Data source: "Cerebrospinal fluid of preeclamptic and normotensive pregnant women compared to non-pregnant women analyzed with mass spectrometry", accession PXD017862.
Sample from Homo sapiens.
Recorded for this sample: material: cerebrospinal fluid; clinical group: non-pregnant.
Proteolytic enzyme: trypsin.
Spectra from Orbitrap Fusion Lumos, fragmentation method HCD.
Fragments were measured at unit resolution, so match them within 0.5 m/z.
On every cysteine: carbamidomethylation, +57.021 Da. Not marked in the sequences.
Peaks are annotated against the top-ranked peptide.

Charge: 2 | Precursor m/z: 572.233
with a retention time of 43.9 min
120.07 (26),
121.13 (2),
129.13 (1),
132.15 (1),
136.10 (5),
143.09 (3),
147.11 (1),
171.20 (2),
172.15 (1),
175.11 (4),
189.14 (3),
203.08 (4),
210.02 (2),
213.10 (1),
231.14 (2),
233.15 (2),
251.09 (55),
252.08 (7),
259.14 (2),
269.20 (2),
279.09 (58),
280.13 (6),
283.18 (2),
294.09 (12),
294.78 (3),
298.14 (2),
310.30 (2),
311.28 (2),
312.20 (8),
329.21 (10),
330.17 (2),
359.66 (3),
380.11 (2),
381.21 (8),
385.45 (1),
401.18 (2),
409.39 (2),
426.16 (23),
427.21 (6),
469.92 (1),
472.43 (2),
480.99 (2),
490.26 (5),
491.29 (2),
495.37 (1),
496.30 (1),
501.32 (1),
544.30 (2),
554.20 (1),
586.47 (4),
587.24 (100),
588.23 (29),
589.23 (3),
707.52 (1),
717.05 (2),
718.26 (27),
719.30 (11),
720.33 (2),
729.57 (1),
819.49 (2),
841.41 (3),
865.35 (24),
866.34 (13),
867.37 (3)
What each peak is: none made
Likeliest peptide: unidentified
Observed mass: 1142.451 Da